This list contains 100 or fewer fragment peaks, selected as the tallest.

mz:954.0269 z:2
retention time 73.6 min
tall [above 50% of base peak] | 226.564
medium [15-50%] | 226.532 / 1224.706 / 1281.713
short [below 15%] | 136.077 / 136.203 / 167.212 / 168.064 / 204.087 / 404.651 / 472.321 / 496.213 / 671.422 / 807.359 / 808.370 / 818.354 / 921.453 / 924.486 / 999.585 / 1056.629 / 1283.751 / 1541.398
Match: LNNNGLGPAGGATVAQALLR
Confidence: 90%
Other possibilities: -
Modifications: none
Theoretical neutral mass: 1906.0385 Da
Mass error: +0.4 ppm
Share of listed intensity explained: 28%
Bond coverage: 6 of 19
Protein match: RNI-like protein (FOMPIDRAFT_1031938, S8E263)
Protein positions: 126-145
Observed mass: 1906.039 Da
Fragment assignments: y4 = 472.321 | b5-NH3 = 496.213 | y6 = 671.422 | y10 = 999.585 | y11 = 1056.629 | y13 = 1224.706 | y14 = 1281.713

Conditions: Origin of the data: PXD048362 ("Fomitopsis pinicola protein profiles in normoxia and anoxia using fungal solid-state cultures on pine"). This one is from Fomitopsis pinicola. Protein cleavage by trypsin. Mass spectrometer: Orbitrap Exploris 480.